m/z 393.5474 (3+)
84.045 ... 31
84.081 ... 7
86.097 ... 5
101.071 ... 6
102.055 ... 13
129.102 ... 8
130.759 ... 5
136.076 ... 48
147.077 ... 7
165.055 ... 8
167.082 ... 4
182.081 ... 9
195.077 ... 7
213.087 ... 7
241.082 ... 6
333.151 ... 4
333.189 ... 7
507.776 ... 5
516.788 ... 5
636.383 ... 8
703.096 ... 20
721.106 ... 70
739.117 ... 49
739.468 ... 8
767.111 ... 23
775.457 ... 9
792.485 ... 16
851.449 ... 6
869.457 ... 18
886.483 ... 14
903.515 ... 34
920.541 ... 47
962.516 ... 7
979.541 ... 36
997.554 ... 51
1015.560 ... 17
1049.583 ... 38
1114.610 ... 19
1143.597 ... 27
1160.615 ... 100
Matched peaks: 182.08 [y1 +Y], 636.38 [y5], 792.49 [y6 +R], 920.54 [y7 +Q], 1049.58 [y8 +E], 869.46 [b7], 997.55 [b8 +K], 147.08 [y2-NH3 2+], 775.46 [y6-NH3], 903.52 [y7-NH3], 516.79 [y8-NH3 2+], 241.08 [b2-H2O], 851.45 [b7-H2O], 979.54 [b8-H2O], 102.06 [a1], 84.05 [imm(E-H2O)], 84.08 [imm(K-NH3)], 86.10 [imm(L/I)], 101.07 [imm(Q)], 136.08 [imm(Y)]
Putative peptide: EEQRGLRKY (confidence 99%)
Chemical formula: C50H83N17O16 | Mass error: +0.0 ppm | Share of listed intensity explained: 49% | Bond coverage: 6 of 8 | From protein: UBX domain-containing protein 6 (UBXN6, Q9BZV1) | Protein positions: 326-334 | Taxon: Homo sapiens | Neutral mass: 1177.620 Da | Residues the ladder does not order: G5-R7

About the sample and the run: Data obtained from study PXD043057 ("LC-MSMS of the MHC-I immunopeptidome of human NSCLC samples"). Material from Homo sapiens was analysed. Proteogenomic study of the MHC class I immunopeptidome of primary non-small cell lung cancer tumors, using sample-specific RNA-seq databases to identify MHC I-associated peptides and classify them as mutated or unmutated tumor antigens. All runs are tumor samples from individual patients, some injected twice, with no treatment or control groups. Sample details: material: lung tumor tissue; clinical group: non-small cell lung carcinoma; extract: MHC class I immunoprecipitation (W6/32), eluted peptides. These are peptides measured without any protease digest. Instrument used: orbitrap.